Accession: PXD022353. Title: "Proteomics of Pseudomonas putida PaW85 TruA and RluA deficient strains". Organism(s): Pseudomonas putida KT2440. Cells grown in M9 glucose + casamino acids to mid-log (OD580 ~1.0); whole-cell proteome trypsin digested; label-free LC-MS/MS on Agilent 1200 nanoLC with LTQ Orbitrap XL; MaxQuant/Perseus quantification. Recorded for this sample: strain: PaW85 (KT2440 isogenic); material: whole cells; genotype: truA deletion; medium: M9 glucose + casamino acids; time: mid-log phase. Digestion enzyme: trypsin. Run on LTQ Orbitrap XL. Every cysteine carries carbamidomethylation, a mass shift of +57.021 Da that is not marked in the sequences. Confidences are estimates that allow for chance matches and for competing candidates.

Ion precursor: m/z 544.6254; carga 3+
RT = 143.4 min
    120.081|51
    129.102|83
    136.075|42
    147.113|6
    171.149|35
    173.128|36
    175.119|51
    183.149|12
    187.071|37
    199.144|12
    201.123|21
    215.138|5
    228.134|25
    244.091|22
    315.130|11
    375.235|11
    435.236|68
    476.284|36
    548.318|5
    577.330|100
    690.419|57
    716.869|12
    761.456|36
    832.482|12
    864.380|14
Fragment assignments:
- y1, 175.119
- y3, 375.235
- y4, 476.284
- y5, 577.330
- y6, 690.419
- y7, 761.456
- y8, 832.482
- b2, 201.123
- a2, 173.128
- internal LT, 215.138
- internal DQ, 244.091
- internal DQA, 315.130
Top hit: VTDGALDQAALTTISR - very strong
Elemental formula: C68H118N20O26 | Precursor mass error: +1.1 ppm | Share of listed intensity explained: 50% | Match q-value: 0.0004 | Source protein: Transcriptional regulator, TetR family (PP_2806, Q88J43) | Residues: 138-153 | Taxon: Pseudomonas putida